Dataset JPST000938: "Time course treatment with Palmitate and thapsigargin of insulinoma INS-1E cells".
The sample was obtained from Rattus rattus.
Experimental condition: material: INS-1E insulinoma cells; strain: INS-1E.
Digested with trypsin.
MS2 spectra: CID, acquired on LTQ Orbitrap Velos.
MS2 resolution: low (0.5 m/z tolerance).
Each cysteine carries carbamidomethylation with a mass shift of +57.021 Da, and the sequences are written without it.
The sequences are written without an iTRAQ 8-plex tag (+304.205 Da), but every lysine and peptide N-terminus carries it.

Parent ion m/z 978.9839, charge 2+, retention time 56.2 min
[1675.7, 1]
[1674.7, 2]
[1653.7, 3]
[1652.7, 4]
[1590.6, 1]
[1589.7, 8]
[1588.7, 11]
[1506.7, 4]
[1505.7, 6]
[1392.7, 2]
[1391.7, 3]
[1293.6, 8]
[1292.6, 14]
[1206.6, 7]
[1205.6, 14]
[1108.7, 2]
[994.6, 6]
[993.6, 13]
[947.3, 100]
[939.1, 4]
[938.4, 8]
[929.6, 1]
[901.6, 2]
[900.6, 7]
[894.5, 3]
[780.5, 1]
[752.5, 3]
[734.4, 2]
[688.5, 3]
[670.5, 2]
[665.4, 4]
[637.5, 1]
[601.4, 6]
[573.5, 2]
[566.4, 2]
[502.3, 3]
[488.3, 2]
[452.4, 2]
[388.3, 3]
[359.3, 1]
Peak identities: 359.3 is y3, 488.3 is y4, 780.5 is y6, 894.5 is y7, 993.6 is y8, 1205.6 is y10, 1292.6 is y11, 1391.7 is y12, 1505.7 is y13, 452.4 is b1, 566.4 is b2, 665.4 is b3, 752.5 is b4, 734.4 is b4-H2O, 947.3 is b6-NH3, 637.5 is a3, 994.6 is y8+i, 1206.6 is y10+i, 1293.6 is y11+i, 1392.7 is y12+i, 1506.7 is y13+i
Top hit: M(ox)NVSPDVNYEELAR (near certain)
Mods: oxidation on M1
Elemental formula: C76[13C]7H133N22[15N]O29S
Theoretical neutral mass: 1955.9565 Da
Precursor error: -1.7 ppm
Share of listed intensity explained: 73%
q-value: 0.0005
Observed mass: 1955.953 Da
Stretches of unproven order: P5-D6, Y9-E10, L12-R14